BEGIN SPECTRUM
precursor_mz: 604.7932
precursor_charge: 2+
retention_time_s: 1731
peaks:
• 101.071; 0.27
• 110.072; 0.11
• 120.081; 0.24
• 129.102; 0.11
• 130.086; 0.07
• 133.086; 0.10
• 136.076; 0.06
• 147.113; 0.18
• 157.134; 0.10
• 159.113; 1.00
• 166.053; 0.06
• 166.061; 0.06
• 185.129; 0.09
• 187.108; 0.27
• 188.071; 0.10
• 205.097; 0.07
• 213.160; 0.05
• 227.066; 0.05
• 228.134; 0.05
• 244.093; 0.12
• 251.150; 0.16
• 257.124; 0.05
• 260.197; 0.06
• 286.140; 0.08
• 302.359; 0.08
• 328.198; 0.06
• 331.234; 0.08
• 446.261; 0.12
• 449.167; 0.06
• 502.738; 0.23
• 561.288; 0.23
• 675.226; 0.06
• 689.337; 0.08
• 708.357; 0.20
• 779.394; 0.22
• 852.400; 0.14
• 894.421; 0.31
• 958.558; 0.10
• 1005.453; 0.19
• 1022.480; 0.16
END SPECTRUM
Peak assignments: 101.071 = immonium Q, 120.081 = immonium F, 129.102 = y1-H2O, 130.086 = y1-NH3, 147.113 = y1, 157.134 = internal AI-CO, 159.113 = a2, 185.129 = internal AI, 187.108 = b2, 228.134 = internal VQ, 244.093 = internal QD, 260.197 = y2, 331.234 = y3, 446.261 = y4, 449.167 = internal DAFD, 502.738 = y9-H2O^2+, 561.288 = y5, 708.357 = y6, 779.394 = y7, 894.421 = y8, 1005.453 = y9-NH3, 1022.480 = y9
Best match: SVQDAFDDAIK
Certainty: 99%
Modified residues: none; Formula: C52H81N13O20; Calculated mass: 1207.5721 Da; Mass error: -0.2 ppm; Share of listed intensity explained: 75%; Taxon: Legionella pneumophila

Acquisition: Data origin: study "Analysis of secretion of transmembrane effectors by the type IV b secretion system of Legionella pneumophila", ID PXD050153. Species: Legionella pneumophila. The sample was digested using trypsin. The instrument in this experiment was Q Exactive; ions were fragmented by HCD.